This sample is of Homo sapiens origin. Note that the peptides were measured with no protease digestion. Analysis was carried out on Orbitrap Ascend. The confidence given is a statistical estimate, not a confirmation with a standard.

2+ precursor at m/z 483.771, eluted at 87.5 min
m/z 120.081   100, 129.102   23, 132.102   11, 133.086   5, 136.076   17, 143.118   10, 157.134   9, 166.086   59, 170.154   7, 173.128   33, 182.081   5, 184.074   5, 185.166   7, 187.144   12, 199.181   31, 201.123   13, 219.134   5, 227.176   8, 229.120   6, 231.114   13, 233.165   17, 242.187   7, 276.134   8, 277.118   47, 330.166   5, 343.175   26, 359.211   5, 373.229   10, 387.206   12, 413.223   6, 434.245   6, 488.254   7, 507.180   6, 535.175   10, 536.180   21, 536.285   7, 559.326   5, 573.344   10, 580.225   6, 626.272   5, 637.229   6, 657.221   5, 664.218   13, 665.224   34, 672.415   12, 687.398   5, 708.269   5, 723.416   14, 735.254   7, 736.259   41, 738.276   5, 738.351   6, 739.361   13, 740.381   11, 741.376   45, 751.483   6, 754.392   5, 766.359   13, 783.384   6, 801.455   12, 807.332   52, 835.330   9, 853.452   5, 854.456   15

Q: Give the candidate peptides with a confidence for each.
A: IKMVTVEF (99%)

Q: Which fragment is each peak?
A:
y1	166.086
y7	853.452
b2	242.187
b3	373.229
b5	573.344
b6	672.415
b7	801.455
y2-H2O	277.118
int(TVE)	330.166
int(KMV)	359.211
imm(F)	120.081

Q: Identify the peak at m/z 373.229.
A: The peak at m/z 373.229 is the ion b3, which here means the first 3 residues (IKM), charge 1+.

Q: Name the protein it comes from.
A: Fermitin family homolog 2 (FERMT2, Q96AC1), residues 621 to 628.